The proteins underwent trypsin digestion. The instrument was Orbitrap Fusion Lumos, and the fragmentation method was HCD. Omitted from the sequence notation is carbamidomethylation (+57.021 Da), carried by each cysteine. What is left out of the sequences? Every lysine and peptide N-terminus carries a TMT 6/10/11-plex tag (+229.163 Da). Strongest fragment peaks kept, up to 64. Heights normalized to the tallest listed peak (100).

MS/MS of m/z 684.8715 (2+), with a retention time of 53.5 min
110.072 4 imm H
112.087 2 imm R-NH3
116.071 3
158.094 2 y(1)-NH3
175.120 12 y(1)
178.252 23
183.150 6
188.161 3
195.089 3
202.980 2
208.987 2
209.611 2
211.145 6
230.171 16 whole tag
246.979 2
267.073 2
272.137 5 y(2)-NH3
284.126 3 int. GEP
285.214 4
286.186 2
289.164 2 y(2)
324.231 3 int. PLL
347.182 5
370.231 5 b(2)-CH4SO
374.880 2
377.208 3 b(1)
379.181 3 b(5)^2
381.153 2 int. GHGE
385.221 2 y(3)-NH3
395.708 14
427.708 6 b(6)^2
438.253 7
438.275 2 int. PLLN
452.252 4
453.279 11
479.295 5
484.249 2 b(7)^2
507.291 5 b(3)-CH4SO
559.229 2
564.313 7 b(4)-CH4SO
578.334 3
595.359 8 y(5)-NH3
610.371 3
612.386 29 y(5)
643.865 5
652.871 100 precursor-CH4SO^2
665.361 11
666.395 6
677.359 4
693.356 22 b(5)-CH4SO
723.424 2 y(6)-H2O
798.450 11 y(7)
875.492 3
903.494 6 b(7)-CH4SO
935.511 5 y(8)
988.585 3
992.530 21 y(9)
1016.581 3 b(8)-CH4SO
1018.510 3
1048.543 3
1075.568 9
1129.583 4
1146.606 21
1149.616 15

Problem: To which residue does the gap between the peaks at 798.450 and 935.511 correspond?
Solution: The residue mass of histidine (H) is 137.059, which matches the gap of 137.061.

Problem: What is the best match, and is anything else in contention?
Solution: M(ox)GHGEPLLNR (prob. 99%)

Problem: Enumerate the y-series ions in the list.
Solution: y1, y2, y5, y7, y8 and y9.

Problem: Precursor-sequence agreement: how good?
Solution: The expected m/z is 684.8664, making the error +7.4 ppm.